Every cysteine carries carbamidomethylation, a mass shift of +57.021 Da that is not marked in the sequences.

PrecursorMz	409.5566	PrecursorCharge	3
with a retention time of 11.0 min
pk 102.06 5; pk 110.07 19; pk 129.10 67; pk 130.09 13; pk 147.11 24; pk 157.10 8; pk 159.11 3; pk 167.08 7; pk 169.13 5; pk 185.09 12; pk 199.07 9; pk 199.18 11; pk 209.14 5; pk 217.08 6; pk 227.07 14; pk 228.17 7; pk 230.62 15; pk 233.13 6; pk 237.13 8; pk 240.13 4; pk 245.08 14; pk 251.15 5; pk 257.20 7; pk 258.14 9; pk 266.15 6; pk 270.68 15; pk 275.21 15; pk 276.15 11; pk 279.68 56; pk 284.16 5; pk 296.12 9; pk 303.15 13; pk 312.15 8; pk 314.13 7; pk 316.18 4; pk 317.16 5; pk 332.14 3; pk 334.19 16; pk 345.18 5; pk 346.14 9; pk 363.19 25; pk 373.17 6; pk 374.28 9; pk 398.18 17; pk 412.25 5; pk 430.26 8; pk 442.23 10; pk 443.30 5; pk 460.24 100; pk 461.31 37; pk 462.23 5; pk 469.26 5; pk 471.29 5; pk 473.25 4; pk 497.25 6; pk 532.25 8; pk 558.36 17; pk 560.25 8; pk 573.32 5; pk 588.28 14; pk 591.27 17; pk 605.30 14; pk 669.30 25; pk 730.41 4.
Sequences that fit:
1. M[Oxidation]LHVGDPSVKK [99%]
Mods: oxidation on M1 | Formula: C53H91N15O16S | Calculated mass: 1225.6489 Da | Precursor mass error: -0.8 ppm | Bond coverage: 7 of 10 | Protein's organism: Homo sapiens | Neutral mass: 1225.648 Da
What each peak is:
pk 102.06 5 "unassigned"; pk 110.07 19 "imm H"; pk 129.10 67 "y1-H2O+"; pk 130.09 13 "y1-NH3+"; pk 147.11 24 "y1+"; pk 157.10 8 "unassigned"; pk 159.11 3 "unassigned"; pk 167.08 7 "unassigned"; pk 169.13 5 "unassigned"; pk 185.09 12 "unassigned"; pk 199.07 9 "unassigned"; pk 199.18 11 "unassigned"; pk 209.14 5 "unassigned"; pk 217.08 6 "unassigned"; pk 227.07 14 "unassigned"; pk 228.17 7 "unassigned"; pk 230.62 15 "unassigned"; pk 233.13 6 "a2+"; pk 237.13 8 "unassigned"; pk 240.13 4 "unassigned"; pk 245.08 14 "unassigned"; pk 251.15 5 "unassigned"; pk 257.20 7 "y2-H2O+"; pk 258.14 9 "unassigned"; pk 266.15 6 "int(PSV-H2O)"; pk 270.68 15 "y5-H2O++"; pk 275.21 15 "y2+"; pk 276.15 11 "unassigned"; pk 279.68 56 "y5++"; pk 284.16 5 "int(PSV)"; pk 296.12 9 "unassigned"; pk 303.15 13 "unassigned"; pk 312.15 8 "unassigned"; pk 314.13 7 "unassigned"; pk 316.18 4 "unassigned"; pk 317.16 5 "unassigned"; pk 332.14 3 "unassigned"; pk 334.19 16 "b3-CH4SO+"; pk 345.18 5 "unassigned"; pk 346.14 9 "unassigned"; pk 363.19 25 "unassigned"; pk 373.17 6 "unassigned"; pk 374.28 9 "y3+"; pk 398.18 17 "b3+"; pk 412.25 5 "int(PSVK)"; pk 430.26 8 "unassigned"; pk 442.23 10 "unassigned"; pk 443.30 5 "y4-H2O+"; pk 460.24 100 "unassigned"; pk 461.31 37 "y4+"; pk 462.23 5 "unassigned"; pk 469.26 5 "a4+"; pk 471.29 5 "unassigned"; pk 473.25 4 "unassigned"; pk 497.25 6 "b4+"; pk 532.25 8 "unassigned"; pk 558.36 17 "y5+"; pk 560.25 8 "unassigned"; pk 573.32 5 "unassigned"; pk 588.28 14 "unassigned"; pk 591.27 17 "unassigned"; pk 605.30 14 "b6-CH4SO+"; pk 669.30 25 "b6+"; pk 730.41 4 "y7+".

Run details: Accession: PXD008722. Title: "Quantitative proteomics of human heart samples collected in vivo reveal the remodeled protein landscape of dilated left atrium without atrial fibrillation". The analysed material came from Homo sapiens. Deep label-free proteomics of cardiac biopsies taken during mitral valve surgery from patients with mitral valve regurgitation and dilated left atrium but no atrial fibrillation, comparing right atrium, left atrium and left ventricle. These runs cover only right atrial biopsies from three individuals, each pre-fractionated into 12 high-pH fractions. The sample: material: right atrium biopsy; clinical group: mitral valve regurgitation; fraction: 3. Peptides were produced with trypsin as the protease. Fragmentation by HCD; spectra measured on Q Exactive.